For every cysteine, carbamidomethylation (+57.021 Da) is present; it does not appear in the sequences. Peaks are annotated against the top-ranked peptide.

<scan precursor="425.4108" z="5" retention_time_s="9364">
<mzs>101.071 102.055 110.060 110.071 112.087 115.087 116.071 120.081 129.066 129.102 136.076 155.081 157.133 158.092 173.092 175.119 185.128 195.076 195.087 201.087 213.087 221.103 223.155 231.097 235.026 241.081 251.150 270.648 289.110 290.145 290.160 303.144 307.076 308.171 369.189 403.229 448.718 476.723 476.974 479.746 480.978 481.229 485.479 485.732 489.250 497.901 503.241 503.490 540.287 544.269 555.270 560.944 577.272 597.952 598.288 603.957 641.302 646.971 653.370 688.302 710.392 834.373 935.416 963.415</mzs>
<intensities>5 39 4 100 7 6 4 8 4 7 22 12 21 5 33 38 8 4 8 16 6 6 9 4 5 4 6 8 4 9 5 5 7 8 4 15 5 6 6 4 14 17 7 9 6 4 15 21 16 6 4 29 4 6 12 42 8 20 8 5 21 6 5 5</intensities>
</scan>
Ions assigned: y1 +R at 175.12, y2 +D at 290.15, y3 +I at 403.23, y4 +H at 540.29, y4 2+ at 270.65, y5 +L at 653.37, y6 +G at 710.39, y13 3+ at 560.94, y14 3+ +E at 603.96, y15 3+ +E at 646.97, b2 +LA at 185.13, y1-NH3 at 158.09, y8-H2O 2+ at 479.75, y9-NH3 2+ at 544.27, a2 at 157.13, internal AE-CO at 173.09, internal HG at 195.09, internal AE at 201.09, internal LH-CO at 223.16, internal LH at 251.15, internal HGL at 308.17, internal EYRQ at 577.27, Imm-Q at 101.07, Imm-E at 102.06, Imm-H at 110.07, Imm-R-NH3 at 112.09, Imm-Y at 136.08
Proposed peptide: LAEEYRQEQEHGLHIDR, very high
PTMs: none | Share of listed intensity explained: 66% | Bonds covered: 9 of 16 | Observed mass: 2122.018 Da | Residues whose order the peaks leave open: L1-A2, Y5-H11

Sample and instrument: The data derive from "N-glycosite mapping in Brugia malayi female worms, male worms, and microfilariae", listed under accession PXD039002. Organism: Brugia malayi. Sample conditions: material: whole worms; time: adult male; treatment: PNGase F deglycosylation in 18O water; extract: total tryptic peptides (no enrichment). Proteins were subjected to digestion with trypsin. The instrument used was Q Exactive.